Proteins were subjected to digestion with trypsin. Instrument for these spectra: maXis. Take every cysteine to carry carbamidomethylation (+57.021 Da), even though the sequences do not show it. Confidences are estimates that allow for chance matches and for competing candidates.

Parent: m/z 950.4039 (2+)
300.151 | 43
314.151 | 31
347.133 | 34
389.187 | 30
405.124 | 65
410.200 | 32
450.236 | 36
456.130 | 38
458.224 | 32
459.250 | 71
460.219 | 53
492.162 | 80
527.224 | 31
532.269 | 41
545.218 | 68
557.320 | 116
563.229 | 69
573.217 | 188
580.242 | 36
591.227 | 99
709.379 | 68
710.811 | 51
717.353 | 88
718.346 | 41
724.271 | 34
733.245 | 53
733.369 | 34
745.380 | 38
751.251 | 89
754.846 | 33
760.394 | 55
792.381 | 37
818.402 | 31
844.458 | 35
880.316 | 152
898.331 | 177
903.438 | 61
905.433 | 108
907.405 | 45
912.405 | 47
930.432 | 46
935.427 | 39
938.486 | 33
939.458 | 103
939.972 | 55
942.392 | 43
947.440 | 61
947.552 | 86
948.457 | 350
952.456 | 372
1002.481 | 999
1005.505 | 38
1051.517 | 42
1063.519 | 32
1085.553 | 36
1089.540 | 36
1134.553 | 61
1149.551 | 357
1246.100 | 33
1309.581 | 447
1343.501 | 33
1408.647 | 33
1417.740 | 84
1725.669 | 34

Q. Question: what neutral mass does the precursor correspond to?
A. (m/z − 1.00728) × 2 = 1898.793 Da.

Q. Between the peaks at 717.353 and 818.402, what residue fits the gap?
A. The match is threonine (T): gap 101.049, residue mass 101.048.

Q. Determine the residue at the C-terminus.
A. Arginine, i.e. R.

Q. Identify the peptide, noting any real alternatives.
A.
1. SSDDSVCFPSTCPWVR | 0.99

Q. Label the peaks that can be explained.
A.
m/z 557.320: y4
m/z 717.353: y5
m/z 818.402: y6
m/z 905.433: y7
m/z 1002.481: y8
m/z 1149.551: y9
m/z 1309.581: y10
m/z 1408.647: y11
m/z 405.124: b4
m/z 492.162: b5
m/z 591.227: b6
m/z 751.251: b7
m/z 898.331: b8
m/z 1343.501: b12
m/z 1725.669: b15
m/z 573.217: b6-H2O
m/z 733.245: b7-H2O
m/z 880.316: b8-H2O
m/z 563.229: a6
m/z 545.218: int(TCPW)

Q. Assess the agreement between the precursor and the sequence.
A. Calculated m/z: 950.4036; error: +0.3 ppm.

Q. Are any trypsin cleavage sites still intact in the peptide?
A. Count: 0.

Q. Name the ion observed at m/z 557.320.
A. At m/z 557.320: y4, corresponding to the last 4 residues (PWVR), charge 1+.

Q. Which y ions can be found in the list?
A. y4, y5, y6, y7, y8, y9, y10 and y11.